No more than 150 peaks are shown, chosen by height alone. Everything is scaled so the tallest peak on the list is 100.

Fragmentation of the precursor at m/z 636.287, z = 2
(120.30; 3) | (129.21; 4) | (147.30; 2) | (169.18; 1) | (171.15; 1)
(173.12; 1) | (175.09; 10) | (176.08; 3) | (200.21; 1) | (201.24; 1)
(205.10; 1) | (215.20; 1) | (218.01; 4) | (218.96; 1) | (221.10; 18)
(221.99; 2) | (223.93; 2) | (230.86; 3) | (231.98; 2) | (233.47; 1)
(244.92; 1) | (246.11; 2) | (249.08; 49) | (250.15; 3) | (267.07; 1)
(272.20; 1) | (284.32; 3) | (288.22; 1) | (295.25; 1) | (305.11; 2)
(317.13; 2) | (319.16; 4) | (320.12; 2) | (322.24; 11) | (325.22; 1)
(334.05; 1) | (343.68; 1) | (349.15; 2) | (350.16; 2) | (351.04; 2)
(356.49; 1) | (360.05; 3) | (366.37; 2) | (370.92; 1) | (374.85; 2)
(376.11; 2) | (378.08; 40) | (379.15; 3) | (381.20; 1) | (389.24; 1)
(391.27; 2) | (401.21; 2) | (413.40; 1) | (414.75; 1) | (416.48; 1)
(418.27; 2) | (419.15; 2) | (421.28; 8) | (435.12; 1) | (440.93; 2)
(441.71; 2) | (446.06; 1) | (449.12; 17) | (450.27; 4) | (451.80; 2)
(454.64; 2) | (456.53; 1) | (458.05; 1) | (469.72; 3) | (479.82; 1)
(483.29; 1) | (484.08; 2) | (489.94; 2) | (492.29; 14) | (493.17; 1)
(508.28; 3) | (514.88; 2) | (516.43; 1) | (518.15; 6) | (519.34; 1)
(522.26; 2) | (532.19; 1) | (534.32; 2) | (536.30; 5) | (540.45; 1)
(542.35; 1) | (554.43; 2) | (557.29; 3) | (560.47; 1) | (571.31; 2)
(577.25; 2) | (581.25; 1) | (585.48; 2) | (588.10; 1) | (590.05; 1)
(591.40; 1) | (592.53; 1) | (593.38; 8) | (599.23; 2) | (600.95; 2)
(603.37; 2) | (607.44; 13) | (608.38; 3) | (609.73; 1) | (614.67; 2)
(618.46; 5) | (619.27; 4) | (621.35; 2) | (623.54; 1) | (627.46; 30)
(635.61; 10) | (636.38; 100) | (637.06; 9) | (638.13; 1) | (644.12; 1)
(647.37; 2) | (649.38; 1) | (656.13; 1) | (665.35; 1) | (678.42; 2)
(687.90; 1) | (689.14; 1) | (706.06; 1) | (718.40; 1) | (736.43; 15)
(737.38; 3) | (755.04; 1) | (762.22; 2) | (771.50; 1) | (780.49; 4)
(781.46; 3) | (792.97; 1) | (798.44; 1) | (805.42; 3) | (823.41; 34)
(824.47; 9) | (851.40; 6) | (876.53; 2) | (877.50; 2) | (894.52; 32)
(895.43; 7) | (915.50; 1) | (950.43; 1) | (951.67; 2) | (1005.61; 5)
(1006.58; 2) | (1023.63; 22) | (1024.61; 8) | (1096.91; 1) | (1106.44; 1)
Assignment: [Gln->pyro-Glu]-QHEASEDAVFR
Confidence: 99%
Mods: cyclisation to pyroglutamate on the N-terminus
Monoisotopic mass: 1270.5578 Da
Bond coverage: 9 of 10
Neutral mass: 1270.559 Da
Residues the ladder does not order: Q1-H2
Interpreted peaks: 249.08 b2; 378.08 b3; 823.41 y7; 894.52 y8; 627.46 precursor-H2O++; 1023.63 y9; 221.10 a2; 449.12 b4; 736.43 y6; 492.29 y4; 607.44 y5; 322.24 y2; 175.09 y1; 824.47 y7 M+1; 421.28 y3; 1024.61 y9 M+1; 895.43 y8 M+1; 518.15 b5-H2O; 851.40 b8; 1005.61 y9-H2O; 536.30 b5; 450.27 b4 M+1; 780.49 b7; 379.15 b3 M+1; 737.38 y6 M+1; 608.38 y5 M+1; 350.16 a3; 1006.58 y9-H2O M+1; 665.35 b6; 519.34 b5-H2O M+1; 950.43 b9; 493.17 y4 M+1

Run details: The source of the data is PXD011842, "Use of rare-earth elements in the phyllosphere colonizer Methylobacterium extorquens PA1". The sample under study is from Methylorubrum extorquens PA1. Experimental condition: strain: PA1; material: bacterial cells. Proteolysis was carried out with trypsin. Precursors were fragmented using HCD; instrument: Orbitrap Fusion. Fragment tolerance: 0.5 m/z.